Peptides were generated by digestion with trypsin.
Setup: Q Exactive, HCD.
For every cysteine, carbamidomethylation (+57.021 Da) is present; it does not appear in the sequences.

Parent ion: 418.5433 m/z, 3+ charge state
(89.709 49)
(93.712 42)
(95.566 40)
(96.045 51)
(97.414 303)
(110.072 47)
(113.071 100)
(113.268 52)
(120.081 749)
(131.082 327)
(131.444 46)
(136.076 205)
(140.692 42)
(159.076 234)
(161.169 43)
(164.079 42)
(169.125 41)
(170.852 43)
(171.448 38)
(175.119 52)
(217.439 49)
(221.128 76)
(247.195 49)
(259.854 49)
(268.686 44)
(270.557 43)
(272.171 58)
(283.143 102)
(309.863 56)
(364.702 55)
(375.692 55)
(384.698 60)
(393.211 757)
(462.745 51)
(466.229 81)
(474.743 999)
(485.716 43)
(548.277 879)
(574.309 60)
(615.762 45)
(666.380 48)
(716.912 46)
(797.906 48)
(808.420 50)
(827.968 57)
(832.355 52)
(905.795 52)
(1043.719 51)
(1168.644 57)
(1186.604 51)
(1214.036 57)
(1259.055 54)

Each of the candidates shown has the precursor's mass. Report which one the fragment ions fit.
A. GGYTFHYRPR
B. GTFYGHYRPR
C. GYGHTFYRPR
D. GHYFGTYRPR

Option B: GTFYGHYRPR. Tally of matched b and y ions: 3 for A, 7 for B, 2 for C and 2 for D.

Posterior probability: 99%
Annotation: y7++ (474.743); y8++ (548.277); y6++ (393.211); immonium F (120.081); a2 (131.082); b2 (159.076); immonium Y (136.076); y7-NH3++ (466.229); y4-NH3 (574.309); y6-NH3++ (384.698); y2 (272.171); y5++ (364.702); y1 (175.119); immonium H (110.072)